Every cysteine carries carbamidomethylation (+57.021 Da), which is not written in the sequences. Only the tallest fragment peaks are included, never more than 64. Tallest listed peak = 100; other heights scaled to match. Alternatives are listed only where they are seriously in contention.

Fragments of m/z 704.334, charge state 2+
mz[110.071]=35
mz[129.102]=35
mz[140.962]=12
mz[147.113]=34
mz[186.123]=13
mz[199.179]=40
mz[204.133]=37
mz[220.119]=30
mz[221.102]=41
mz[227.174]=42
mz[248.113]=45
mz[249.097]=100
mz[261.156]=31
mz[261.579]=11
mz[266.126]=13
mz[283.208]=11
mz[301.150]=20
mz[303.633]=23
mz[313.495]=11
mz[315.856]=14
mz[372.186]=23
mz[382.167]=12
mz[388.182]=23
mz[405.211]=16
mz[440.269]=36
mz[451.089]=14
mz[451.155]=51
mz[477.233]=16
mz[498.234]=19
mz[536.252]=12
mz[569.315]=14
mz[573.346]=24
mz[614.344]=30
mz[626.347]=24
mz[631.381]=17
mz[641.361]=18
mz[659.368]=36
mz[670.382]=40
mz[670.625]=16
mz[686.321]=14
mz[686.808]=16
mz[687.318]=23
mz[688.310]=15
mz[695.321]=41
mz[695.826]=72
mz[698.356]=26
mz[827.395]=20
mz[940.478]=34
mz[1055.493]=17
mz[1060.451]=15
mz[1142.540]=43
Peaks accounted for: y1 +K = 147.113, y3 +HR = 440.269, y4 +E = 569.315, y5 +E = 698.356, y6 +E = 827.395, y7 +L = 940.478, y8 +D = 1055.493, y9 +S = 1142.540, b2 +QH = 266.126, y1-H2O = 129.102, b2-H2O = 248.113, b2-NH3 = 249.097, b4-NH3 = 451.155, p-H2O^2 = 695.321, p-NH3^2 = 695.826, Imm-H = 110.071
Top candidate: QHSDLEEEHRK
Certainty: high
Mods: none | Chemical formula: C57H90N20O22 | Calculated mass: 1406.6539 Da | Matched intensity: 45% | Backbone bonds with an ion: 8 of 10 | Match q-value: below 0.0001 | Protein match: Golgi integral membrane protein 4 (GOLIM4, O00461) | Location: 131-141 | Species: Homo sapiens

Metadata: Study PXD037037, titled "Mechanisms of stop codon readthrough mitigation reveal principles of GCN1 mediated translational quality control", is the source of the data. Species listed for the study: Caenorhabditis elegans and Homo sapiens. Enzyme: trypsin. Instrument: Q Exactive HF; fragmentation: HCD.